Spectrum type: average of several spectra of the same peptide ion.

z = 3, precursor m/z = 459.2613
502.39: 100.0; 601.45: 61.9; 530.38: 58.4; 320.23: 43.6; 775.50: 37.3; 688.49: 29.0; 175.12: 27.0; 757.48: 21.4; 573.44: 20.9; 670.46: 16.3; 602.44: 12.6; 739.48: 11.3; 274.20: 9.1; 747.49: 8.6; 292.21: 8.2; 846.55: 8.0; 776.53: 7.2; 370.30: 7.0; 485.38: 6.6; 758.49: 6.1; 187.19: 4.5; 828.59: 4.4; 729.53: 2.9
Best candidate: RYPLASSVDLVR
Confidence: secure
PTMs: none
Calculated mass: 1374.7619 Da
Residues the ladder does not order: R1-Y2, P3-L4, A5-V8, D9-L10
Fragment ions: y4+ = 502.39, y5+ or b5+ = 601.45, b4+ = 530.38, b2+ = 320.23, y7+ or b7+ = 775.50, y6+ or b6+ = 688.49, y1+ = 175.12, b7-H2O+ or y7-H2O+ = 757.48, a5+ = 573.44, b6-H2O+ or y6-H2O+ = 670.46, y2+ = 274.20, a7+ = 747.49, a2+ = 292.21, y8+ = 846.55, y3-NH3+ = 370.30, y4-NH3+ = 485.38, y8-H2O+ = 828.59

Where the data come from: organism=Zea mays. The experiment used HCD for fragmentation. Fragment m/z values are accurate only to about 0.5.